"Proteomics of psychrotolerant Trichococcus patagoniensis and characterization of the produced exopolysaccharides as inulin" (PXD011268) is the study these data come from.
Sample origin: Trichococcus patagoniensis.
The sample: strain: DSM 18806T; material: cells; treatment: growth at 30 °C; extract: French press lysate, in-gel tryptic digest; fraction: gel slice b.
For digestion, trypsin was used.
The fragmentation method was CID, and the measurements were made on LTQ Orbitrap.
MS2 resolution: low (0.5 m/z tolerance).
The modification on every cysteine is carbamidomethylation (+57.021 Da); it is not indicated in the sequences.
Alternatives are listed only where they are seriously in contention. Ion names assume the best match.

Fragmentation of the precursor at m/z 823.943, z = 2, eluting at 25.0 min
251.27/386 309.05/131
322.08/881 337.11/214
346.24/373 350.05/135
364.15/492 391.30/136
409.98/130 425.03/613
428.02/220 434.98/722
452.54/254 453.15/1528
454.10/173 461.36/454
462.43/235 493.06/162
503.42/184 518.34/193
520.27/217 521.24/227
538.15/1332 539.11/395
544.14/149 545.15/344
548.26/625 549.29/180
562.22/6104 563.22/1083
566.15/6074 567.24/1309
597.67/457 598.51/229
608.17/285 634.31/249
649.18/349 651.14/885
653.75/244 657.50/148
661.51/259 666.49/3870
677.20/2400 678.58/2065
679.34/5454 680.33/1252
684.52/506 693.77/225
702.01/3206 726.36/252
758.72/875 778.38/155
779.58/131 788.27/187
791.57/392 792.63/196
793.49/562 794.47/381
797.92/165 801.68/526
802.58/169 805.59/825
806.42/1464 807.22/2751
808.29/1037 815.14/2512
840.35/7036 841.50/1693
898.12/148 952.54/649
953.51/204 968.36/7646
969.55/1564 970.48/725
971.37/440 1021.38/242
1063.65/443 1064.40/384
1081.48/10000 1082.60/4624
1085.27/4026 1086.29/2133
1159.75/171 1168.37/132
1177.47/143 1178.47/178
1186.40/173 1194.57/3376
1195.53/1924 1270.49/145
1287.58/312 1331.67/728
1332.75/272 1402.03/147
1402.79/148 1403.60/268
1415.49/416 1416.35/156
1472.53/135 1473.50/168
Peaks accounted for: y5 at 562.22, y6 +D at 677.20, y7 +Y at 840.35, y8 +K at 968.36, y9 +L at 1081.48, y10 +L at 1194.57, y10^2+ at 597.67, y11 +H at 1331.67, y11^2+ at 666.49, y12^2+ +A at 702.01, y13^2+ +L at 758.72, b4 at 453.15, b5 +L at 566.15, b6 +L at 679.34, b8 +KY at 970.48, b11 +DTT at 1287.58, y5-NH3 at 545.15, b5-H2O at 548.26, b8-H2O at 952.54, a5 at 538.15, precursor-H2O^2+ at 815.14, b4 13C at 454.10, b5-H2O 13C at 549.29, y5 13C at 563.22, b5 13C at 567.24, b6 13C at 680.33, y7 13C at 841.50, y8 13C at 969.55, b8 13C at 971.37, y9 13C at 1082.60, y10 13C at 1195.53, y11 13C at 1332.75
Call: MLAHLLKYDTTQGR
Conf.: confident
Modified residues: none; Backbone bonds with an ion: 10 of 13; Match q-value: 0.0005; Taxon: Trichococcus patagoniensis; Measured neutral mass: 1645.871 Da